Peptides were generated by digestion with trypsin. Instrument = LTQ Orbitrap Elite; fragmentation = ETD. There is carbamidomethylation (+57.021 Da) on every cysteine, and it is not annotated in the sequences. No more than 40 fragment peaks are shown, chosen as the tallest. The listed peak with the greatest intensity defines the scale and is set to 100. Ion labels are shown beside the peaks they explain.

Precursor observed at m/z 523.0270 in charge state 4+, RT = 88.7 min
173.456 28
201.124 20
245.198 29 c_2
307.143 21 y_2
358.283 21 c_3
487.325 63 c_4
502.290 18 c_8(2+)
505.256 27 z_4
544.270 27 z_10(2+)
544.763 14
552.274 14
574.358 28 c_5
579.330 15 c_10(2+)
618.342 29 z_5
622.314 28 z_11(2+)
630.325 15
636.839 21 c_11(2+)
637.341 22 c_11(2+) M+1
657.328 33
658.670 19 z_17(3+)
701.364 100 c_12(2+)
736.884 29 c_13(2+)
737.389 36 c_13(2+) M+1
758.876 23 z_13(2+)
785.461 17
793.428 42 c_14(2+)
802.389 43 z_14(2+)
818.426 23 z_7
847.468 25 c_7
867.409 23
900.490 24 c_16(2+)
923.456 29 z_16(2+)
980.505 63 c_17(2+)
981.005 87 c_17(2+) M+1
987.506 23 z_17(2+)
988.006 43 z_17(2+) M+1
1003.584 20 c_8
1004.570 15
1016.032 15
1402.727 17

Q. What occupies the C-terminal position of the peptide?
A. Lysine, i.e. K.

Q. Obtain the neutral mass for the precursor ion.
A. Taking the proton mass 1.00728 off the m/z and then multiplying by 4 gives 2088.079 Da.

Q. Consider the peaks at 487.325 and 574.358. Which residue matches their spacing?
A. Difference 87.033, in line with serine (S) (residue mass 87.032).

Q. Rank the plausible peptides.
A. VKLESLCRGPDEALLTCK
Match confidence: 99%

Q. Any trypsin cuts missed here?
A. The enzyme failed to cut after K2 and R8, giving a count of 2.

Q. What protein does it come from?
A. Tetratricopeptide repeat protein 7B (Ttc7b, E9Q6P5), residues 590 to 607.